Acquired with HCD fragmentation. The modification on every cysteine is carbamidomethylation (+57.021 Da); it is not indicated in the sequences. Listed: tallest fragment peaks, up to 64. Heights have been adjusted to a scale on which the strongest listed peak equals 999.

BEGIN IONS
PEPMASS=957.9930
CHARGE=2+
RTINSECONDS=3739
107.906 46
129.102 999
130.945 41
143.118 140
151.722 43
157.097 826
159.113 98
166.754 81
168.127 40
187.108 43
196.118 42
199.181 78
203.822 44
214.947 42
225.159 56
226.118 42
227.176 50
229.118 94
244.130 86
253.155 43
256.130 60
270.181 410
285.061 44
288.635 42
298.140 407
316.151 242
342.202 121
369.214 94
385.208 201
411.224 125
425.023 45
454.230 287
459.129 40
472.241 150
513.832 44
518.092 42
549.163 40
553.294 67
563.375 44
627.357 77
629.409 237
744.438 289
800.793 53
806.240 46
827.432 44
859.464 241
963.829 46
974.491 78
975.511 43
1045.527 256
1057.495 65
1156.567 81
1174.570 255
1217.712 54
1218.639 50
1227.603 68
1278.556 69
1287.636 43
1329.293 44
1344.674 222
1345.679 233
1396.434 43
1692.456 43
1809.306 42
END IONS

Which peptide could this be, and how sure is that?
[Carbamyl]-ILDSVGIEADDDRLNKV
Est. probability: 99%
Runners-up: none

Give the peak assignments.
ion	m/z
a1	129.10
b1	157.10
b2	270.18
int LDS-H2O	298.14
y6	744.44
b4-H2O	454.23
y9	1045.53
y10	1174.57
int LDS	316.15
y7	859.46
y5	629.41
y12 13C	1345.68
y12	1344.67
b3	385.21
b4	472.24
int SV-CO	159.11
int LD	229.12
int SVG	244.13
y10-H2O	1156.57
y8	974.49
b5-H2O	553.29
int SV	187.11
int SVG-H2O	226.12

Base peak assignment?
The ion a1 accounts for m/z 129.102: the first residue (I), charge 1+, minus CO.

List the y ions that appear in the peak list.
y5, y6, y7, y8, y9, y10 and y12.